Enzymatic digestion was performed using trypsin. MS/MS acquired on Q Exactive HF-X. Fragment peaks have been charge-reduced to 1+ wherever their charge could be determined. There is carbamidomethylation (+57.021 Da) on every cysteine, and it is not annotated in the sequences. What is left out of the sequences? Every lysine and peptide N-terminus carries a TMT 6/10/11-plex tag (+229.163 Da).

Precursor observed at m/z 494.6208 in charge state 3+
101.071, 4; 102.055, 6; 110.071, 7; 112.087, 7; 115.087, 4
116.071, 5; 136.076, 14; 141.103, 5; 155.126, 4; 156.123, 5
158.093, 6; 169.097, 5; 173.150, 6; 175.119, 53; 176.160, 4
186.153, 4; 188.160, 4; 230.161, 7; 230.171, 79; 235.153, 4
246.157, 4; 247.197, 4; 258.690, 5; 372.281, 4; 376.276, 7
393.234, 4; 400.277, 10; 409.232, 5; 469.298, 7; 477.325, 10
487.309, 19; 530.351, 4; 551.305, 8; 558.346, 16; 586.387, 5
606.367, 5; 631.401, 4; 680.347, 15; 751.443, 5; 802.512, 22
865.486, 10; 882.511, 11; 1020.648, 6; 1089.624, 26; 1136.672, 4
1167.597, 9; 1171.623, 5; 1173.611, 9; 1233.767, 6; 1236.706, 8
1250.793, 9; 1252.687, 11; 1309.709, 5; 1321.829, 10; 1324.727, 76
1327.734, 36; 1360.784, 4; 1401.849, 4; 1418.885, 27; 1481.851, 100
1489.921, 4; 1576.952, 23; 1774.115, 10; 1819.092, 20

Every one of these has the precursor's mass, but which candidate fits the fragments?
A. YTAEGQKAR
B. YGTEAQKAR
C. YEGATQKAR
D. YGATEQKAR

Answer: B
Tally of matched b and y ions: 5 for A, 8 for B, 5 for C and 5 for D.

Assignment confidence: 98%
Peak labels: 175.12 -> y(1)+; 246.16 -> y(2)+; 802.51 -> y(5)+; 1089.62 -> y(8)+; 393.23 -> b(1)+; 551.31 -> b(3)+; 680.35 -> b(4)+; 1236.71 -> b(7)+; 158.09 -> y(1)-NH3+; 586.39 -> y(3)-NH3+; 1481.85 -> prec+; 101.07 -> imm. Q; 102.06 -> imm. E; 112.09 -> imm. R-NH3; 136.08 -> imm. Y; 230.17 -> cleaved tag